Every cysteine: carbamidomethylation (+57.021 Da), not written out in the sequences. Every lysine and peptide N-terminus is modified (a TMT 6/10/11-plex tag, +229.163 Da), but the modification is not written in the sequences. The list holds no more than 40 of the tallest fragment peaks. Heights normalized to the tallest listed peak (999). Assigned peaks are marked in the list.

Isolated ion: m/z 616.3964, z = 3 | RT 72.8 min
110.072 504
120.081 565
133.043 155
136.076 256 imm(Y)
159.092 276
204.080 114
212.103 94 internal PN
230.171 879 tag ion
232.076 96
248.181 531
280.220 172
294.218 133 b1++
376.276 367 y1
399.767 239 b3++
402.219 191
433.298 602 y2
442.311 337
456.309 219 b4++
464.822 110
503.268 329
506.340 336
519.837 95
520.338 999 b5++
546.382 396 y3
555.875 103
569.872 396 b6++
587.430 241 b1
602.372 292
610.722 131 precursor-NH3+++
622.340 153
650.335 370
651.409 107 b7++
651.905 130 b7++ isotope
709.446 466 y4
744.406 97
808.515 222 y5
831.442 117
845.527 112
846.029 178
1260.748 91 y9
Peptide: KPNLQVYLGK - 99%
Modified residues: only the fixed ones | Calculated mass: 1846.1649 Da | Precursor error: +1.3 ppm | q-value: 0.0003

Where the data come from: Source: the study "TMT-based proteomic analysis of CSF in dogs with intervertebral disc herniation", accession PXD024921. The analysed material came from Canis lupus familiaris. Sample details: material: cerebrospinal fluid; multiplexed groups: intervertebral disc herniation and healthy control, with pooled internal standard. The enzyme used for digestion was trypsin. The experiment used Q Exactive Plus as its mass spectrometer.